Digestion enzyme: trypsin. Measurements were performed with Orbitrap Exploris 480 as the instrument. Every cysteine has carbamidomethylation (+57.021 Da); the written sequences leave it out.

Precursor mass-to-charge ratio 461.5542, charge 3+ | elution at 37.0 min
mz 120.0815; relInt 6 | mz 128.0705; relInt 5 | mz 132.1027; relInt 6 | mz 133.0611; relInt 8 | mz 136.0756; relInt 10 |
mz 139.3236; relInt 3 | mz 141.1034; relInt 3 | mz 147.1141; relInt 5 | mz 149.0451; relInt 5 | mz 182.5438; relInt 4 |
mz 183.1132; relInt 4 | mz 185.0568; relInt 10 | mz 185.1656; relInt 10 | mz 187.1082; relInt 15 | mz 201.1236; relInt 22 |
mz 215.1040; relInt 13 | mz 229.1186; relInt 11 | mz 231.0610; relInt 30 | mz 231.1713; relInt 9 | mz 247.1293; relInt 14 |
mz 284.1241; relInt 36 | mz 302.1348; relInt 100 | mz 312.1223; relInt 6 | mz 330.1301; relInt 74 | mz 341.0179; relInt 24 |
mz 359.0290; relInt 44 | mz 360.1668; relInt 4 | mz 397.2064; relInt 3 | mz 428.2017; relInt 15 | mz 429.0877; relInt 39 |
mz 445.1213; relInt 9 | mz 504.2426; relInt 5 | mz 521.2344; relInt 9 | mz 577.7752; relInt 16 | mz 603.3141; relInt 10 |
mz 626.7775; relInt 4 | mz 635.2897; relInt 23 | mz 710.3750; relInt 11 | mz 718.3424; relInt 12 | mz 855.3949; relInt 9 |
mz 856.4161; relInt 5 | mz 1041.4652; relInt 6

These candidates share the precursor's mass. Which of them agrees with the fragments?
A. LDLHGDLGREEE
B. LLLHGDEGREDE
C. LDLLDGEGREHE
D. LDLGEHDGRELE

Result: D, LDLGEHDGRELE.

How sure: 99%
Fragment ions: 603.3141 is y5; 718.3424 is y6 +D; 855.3949 is y7 +H; 428.2017 is y7^2+; 1041.4652 is y9 +GE; 521.2344 is y9^2+; 577.7752 is y10^2+ +L; 635.2897 is y11^2+ +D; 229.1186 is b2 +LD; 626.7775 is y11-17^2+; 201.1236 is a2